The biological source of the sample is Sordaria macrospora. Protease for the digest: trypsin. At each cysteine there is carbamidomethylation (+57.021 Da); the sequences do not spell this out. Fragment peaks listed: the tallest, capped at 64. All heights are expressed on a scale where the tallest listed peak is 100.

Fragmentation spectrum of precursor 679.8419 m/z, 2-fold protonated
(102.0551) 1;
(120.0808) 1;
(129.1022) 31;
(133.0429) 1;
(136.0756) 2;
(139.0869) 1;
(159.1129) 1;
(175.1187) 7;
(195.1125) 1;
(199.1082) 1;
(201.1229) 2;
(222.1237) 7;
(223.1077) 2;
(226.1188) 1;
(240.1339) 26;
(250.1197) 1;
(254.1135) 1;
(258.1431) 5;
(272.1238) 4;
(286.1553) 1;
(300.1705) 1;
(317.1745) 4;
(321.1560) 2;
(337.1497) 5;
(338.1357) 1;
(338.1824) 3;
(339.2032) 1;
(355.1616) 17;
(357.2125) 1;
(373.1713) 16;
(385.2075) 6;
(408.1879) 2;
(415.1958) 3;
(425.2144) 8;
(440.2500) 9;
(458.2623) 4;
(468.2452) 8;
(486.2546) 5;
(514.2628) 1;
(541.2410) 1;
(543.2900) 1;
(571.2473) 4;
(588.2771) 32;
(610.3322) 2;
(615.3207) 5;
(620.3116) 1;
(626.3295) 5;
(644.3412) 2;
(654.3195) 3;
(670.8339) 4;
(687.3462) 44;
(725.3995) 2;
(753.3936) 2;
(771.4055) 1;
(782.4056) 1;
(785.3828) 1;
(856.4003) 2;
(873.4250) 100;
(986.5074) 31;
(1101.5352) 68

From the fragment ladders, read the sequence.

Precursor record: m/z 679.8419 | charge 2+ | neutral mass 1357.669 Da.

y series, C-terminal end first, starting from the mass of water plus a proton (19.018):
y1 175.1187: +156.1009 = R
y2 338.1824: +163.0637 = Y
y3 425.2144: +87.0320 = S
y4 588.2771: +163.0627 = Y
y5 687.3462: +99.0691 = V
y6 873.4250: +186.0788 = W
y7 986.5074: +113.0824 = L/I
y8 1101.5352: +115.0278 = D
Last y ion to MH+: 257.14 = maybe E + K, or R + T; order not shown

b ladder from the N-terminus, baseline proton = 1.007:
b2 258.1431: +257.1358 = maybe A + W, or E + K, or R + T; order not shown
b3 373.1713: +115.0282 = D
b4 486.2546: +113.0833 = L/I
b6 771.4055: +285.1509 = maybe E + R, or V + W; order not shown

So far the sequence reads {257.1358}DLWVYSYR, with masses in place of the unread parts. I and L are not distinguished.

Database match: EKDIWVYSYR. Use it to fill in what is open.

257.1358: EK, 257.138 by calculation
The peptide's calculated mass is 1357.667 Da.

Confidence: 0.99
Fragment matches:
mz,ion
102.0551,a(1)
136.0756,imm. Y
175.1187,y(1)
240.1339,b(2)-H2O
258.1431,b(2)
286.1553,int. WV
300.1705,int. IW
321.1560,y(2)-NH3
338.1824,y(2)
355.1616,b(3)-H2O
357.2125,int. KDI
373.1713,b(3)
408.1879,y(3)-NH3
415.1958,int. DIW
425.2144,y(3)
458.2623,a(4)
468.2452,b(4)-H2O
486.2546,b(4)
514.2628,int. DIWV
543.2900,int. KDIW
571.2473,y(4)-NH3
588.2771,y(4)
615.3207,y(9)++
654.3195,b(5)-H2O
670.8339,precursor-H2O++
687.3462,y(5)
753.3936,b(6)-H2O
771.4055,b(6)
856.4003,y(6)-NH3
873.4250,y(6)
986.5074,y(7)
1101.5352,y(8)